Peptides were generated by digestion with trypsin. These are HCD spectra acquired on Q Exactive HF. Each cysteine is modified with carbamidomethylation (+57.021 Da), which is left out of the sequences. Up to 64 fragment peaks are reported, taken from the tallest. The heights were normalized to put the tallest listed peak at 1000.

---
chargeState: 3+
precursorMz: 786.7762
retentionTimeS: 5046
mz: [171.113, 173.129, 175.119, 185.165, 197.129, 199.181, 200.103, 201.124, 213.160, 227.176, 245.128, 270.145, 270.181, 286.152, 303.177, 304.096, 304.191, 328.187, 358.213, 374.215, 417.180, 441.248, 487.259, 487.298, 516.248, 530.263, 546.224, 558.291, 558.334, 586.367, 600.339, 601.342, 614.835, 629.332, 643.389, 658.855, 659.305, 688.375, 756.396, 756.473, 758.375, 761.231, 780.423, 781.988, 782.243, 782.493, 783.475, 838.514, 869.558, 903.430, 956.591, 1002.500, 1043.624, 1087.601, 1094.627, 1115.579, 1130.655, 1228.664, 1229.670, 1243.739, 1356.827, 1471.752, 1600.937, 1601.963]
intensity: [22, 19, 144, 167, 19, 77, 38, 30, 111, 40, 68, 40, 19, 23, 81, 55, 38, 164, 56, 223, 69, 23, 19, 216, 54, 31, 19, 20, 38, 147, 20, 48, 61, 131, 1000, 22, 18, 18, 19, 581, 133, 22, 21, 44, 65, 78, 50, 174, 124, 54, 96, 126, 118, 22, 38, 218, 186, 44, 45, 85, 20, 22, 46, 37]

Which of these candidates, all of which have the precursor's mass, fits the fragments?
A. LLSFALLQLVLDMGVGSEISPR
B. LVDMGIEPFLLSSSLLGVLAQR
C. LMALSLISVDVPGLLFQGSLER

LVDMGIEPFLLSSSLLGVLAQR, option B.

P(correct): 99%
Fragment matches:
internal-GI	171.113
internal-LS-CO	173.129
y1	175.119
a2	185.165
internal-LL-CO	199.181
internal-AQ	200.103
internal-LS	201.124
b2	213.160
internal-LL	227.176
internal-PF	245.128
internal-LGV	270.181
y2-NH3	286.152
y2	303.177
internal-DMG	304.096
b3	328.187
internal-PFL	358.213
y3	374.215
internal-DMGI	417.180
internal-IEPF	487.259
y4	487.298
b5	516.248
y5	586.367
a6	601.342
b6	629.332
y6	643.389
y7	756.473
b7	758.375
y8	869.558
y9	956.591
b9	1002.500
y10	1043.624
b10	1115.579
y11	1130.655
b11	1228.664
b11 M+1	1229.670
y12	1243.739
y13	1356.827
b14-H2O	1471.752
y15	1600.937